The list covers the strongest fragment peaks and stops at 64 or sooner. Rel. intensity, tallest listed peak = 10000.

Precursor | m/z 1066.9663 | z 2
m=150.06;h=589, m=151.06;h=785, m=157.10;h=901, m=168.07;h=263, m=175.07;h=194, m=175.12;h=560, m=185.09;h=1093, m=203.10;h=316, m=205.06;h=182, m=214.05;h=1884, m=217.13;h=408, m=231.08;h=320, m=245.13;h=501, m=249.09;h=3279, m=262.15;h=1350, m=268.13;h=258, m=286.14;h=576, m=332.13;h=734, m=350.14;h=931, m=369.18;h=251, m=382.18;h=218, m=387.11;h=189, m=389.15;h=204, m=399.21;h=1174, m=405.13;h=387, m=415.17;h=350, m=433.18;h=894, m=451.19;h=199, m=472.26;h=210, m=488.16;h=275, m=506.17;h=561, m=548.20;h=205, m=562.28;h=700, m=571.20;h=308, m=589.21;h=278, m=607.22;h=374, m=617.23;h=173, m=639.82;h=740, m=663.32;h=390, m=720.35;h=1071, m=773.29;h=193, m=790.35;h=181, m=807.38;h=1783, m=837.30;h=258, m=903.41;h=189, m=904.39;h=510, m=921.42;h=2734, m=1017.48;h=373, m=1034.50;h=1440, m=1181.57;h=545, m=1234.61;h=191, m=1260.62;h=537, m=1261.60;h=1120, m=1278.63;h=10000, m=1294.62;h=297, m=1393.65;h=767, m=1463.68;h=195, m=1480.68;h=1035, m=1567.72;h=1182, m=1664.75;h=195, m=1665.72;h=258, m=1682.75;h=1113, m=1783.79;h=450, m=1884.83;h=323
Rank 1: TM(ox)TTN(deam)SSDPFLNSGTYHSR [0.99]
Modifications: oxidation on M2 and deamidation on N5 | Formula: C88H133N25O35S | Monoisotopic mass: 2131.9117 Da | Explained intensity: 82% | Cleavages seen: 17 of 18 | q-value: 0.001 | Source protein: Transcriptional coactivator YAP1 (YAP1, P46937) | Position in protein: 376-394 | Residues whose order the peaks leave open: T1-M2
Assignments:
m=150.06;h=589 ?, m=151.06;h=785 ?, m=157.10;h=901 ?, m=168.07;h=263 ?, m=175.07;h=194 SS internal, m=175.12;h=560 y1, m=185.09;h=1093 b2-CH4SO, m=203.10;h=316 TT internal, m=205.06;h=182 ?, m=214.05;h=1884 ?, m=217.13;h=408 PF-CO internal, m=231.08;h=320 b2-H2O, m=245.13;h=501 PF internal, m=249.09;h=3279 b2, m=262.15;h=1350 y2, m=268.13;h=258 ?, m=286.14;h=576 b3-CH4SO, m=332.13;h=734 b3-H2O, m=350.14;h=931 b3, m=369.18;h=251 ?, m=382.18;h=218 y3-NH3, m=387.11;h=189 ?, m=389.15;h=204 ?, m=399.21;h=1174 y3, m=405.13;h=387 N(deam)SSD internal, m=415.17;h=350 ?, m=433.18;h=894 b4-H2O, m=451.19;h=199 b4, m=472.26;h=210 PFLN internal, m=488.16;h=275 ?, m=506.17;h=561 ?, m=548.20;h=205 b5-H2O, m=562.28;h=700 y4, m=571.20;h=308 ?, m=589.21;h=278 ?, m=607.22;h=374 ?, m=617.23;h=173 ?, m=639.82;h=740 y11++, m=663.32;h=390 y5, m=720.35;h=1071 y6, m=773.29;h=193 ?, m=790.35;h=181 y7-NH3, m=807.38;h=1783 y7, m=837.30;h=258 b8-H2O, m=903.41;h=189 y8-H2O, m=904.39;h=510 y8-NH3, m=921.42;h=2734 y8, m=1017.48;h=373 y9-NH3, m=1034.50;h=1440 y9, m=1181.57;h=545 y10, m=1234.61;h=191 ?, m=1260.62;h=537 y11-H2O, m=1261.60;h=1120 y11-NH3, m=1278.63;h=10000 y11, m=1294.62;h=297 ?, m=1393.65;h=767 y12, m=1463.68;h=195 ?, m=1480.68;h=1035 y13, m=1567.72;h=1182 y14, m=1664.75;h=195 ?, m=1665.72;h=258 y15-NH3, m=1682.75;h=1113 y15, m=1783.79;h=450 y16, m=1884.83;h=323 y17

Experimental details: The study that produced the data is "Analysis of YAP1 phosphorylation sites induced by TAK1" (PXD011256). Derived from Homo sapiens. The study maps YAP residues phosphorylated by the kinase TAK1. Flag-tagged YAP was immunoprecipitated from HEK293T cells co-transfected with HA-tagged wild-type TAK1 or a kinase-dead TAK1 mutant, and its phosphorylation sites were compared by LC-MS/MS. The sample: strain: HEK293T; material: cells; genotype: Flag-YAP with HA-TAK1 kinase-dead overexpression; extract: anti-Flag immunoprecipitate (YAP). The enzyme used for digestion was trypsin. Instrument: LTQ Orbitrap Elite; fragmentation: HCD.